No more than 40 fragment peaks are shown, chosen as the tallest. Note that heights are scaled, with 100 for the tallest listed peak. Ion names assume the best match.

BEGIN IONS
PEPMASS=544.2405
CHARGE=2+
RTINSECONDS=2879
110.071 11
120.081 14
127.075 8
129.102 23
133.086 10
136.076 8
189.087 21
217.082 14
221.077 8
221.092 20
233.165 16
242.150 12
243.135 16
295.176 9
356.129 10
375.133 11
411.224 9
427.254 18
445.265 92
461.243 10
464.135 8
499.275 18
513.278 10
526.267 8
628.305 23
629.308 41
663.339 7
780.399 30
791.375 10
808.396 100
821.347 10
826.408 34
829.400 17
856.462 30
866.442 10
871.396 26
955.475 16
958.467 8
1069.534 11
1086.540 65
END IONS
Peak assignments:
m/z 871.396: y7
m/z 217.082: b2 +SE
m/z 821.347: b7
m/z 189.087: a2
m/z 120.081: Imm-F
Peptide call: SETSRMETF (prob. 85%)
Mods: none
Monoisotopic mass: 1086.4652 Da
Mass error: +1.2 ppm
Protein: HAUS augmin-like complex subunit 6 (HAUS6, Q7Z4H7)
Residues: 706-714
Organism: Homo sapiens
Measured neutral mass: 1086.466 Da

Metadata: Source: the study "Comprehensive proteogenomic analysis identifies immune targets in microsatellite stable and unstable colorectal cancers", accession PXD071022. The sample originates from Homo sapiens. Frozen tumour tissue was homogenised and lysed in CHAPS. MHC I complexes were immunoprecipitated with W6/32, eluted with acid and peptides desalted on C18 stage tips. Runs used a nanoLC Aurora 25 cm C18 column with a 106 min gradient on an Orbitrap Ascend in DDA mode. Recorded for this sample: material: primary tumor tissue (colon); clinical group: colorectal adenocarcinoma; extract: HLA class I peptides (W6/32 immunoprecipitation). Was there a digestion step? No, the peptides were measured without protease treatment. The measurements were made on Orbitrap Ascend.